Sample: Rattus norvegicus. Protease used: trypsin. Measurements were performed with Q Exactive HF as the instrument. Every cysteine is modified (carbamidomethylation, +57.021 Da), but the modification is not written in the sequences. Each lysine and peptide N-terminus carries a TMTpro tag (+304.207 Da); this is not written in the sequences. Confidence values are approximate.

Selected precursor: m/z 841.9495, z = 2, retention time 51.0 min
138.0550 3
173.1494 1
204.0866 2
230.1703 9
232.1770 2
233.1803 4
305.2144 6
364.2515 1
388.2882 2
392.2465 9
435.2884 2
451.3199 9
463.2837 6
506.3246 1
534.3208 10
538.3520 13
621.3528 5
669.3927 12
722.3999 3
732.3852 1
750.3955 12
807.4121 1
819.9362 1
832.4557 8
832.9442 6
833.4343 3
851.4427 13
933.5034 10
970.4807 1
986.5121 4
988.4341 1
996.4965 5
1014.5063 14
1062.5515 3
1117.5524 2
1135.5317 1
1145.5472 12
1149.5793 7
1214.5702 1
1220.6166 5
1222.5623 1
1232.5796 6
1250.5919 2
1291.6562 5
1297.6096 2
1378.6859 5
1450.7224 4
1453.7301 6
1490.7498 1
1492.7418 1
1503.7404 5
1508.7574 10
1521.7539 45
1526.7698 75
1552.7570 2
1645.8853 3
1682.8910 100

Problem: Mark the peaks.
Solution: 305.2144 is cleaved tag | 364.2515 is a1 | 392.2465 is b1 | 435.2884 is a2 | 451.3199 is y1 | 463.2837 is b2 | 506.3246 is a3 | 534.3208 is b3 | 538.3520 is y2 | 621.3528 is b4 | 669.3927 is y3 | 722.3999 is a5 | 732.3852 is b5-H2O | 750.3955 is b5 | 832.4557 is y4 | 832.9442 is precursor-H2O^2 | 833.4343 is precursor-NH3^2 | 851.4427 is b6 | 933.5034 is y5 | 986.5121 is a7 | 996.4965 is b7-H2O | 1014.5063 is b7 | 1062.5515 is y6 | 1117.5524 is a8 | 1145.5472 is b8 | 1149.5793 is y7 | 1214.5702 is b9-H2O | 1220.6166 is y8 | 1232.5796 is b9 | 1291.6562 is y9 | 1682.8910 is precursor

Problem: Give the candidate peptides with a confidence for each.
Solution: SAASETYMSK
Confidence in the match: firm, 99%

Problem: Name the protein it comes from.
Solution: SLIT-ROBO Rho GTPase activating protein 3 (Srgap3, A0A8I6GHT9), residues 413 to 422.

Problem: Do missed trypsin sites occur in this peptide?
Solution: None were missed.